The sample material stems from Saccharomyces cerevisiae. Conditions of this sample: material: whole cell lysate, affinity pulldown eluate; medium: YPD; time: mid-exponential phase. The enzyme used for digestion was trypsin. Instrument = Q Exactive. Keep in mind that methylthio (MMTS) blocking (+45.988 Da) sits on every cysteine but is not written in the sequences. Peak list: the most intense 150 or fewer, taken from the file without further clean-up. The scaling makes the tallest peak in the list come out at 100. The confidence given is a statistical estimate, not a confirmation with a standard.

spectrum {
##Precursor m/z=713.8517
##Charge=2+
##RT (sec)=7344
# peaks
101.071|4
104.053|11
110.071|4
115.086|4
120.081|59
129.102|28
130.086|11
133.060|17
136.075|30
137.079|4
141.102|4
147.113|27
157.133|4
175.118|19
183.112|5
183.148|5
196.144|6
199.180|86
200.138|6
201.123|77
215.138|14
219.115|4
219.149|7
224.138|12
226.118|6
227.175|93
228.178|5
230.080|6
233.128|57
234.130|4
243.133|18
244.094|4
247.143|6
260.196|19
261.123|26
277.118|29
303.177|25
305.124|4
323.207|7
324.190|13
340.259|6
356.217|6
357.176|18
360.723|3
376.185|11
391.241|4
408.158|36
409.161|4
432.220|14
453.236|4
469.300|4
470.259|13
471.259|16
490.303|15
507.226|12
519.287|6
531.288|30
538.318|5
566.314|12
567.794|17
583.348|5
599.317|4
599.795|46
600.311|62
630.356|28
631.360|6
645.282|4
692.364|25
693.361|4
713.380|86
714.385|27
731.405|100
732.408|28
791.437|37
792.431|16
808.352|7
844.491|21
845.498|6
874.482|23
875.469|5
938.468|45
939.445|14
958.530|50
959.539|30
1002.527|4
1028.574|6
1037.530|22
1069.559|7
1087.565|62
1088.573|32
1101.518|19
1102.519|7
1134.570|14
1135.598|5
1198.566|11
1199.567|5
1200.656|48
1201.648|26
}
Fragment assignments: 147.113 is y1, 260.196 is y2, 391.241 is y3, 490.303 is y4, 692.364 is y6, 791.437 is y7, 938.468 is y8, 1101.518 is y9, 1198.566 is y10, 599.795 is y10++, 129.102 is y1-H2O, 130.086 is y1-NH3, 1037.530 is y9-CH4SO, 567.794 is y10-CH4SO++, 201.123 is a2, 408.158 is internal PYM(+15.99), 507.226 is internal PYM(+15.99)V, 104.053 is immonium M, 136.075 is immonium Y, 137.079 is immonium Y isotope, 409.161 is internal PYM(+15.99) isotope, 1102.519 is y9 isotope, 1199.567 is y10 isotope
Best candidate: DIPYM(+15.99)VSDVMLK, probability 0.99
Modified residues: oxidation on M5
Molecular formula: C63H103N13O20S2
Monoisotopic mass: 1425.6884 Da
Precursor error: +0.3 ppm
Intensity explained: 26%
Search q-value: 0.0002
From protein: Damage-control phosphatase YMR027W (YMR027W, Q04371)
Organism: Saccharomyces cerevisiae
Order taken from the database: D1-I2, S7-D8
Likely interfering peptide: LLIENITVVEQR (2+, m/z 713.92): 175.118 is y1, 227.175 is b2, 303.177 is y2, 340.259 is b3, 432.220 is y3, 469.300 is b4, 531.288 is y4, 583.348 is b5, 630.356 is y5, 731.405 is y6, 844.491 is y7, 958.530 is y8, 1200.656 is y10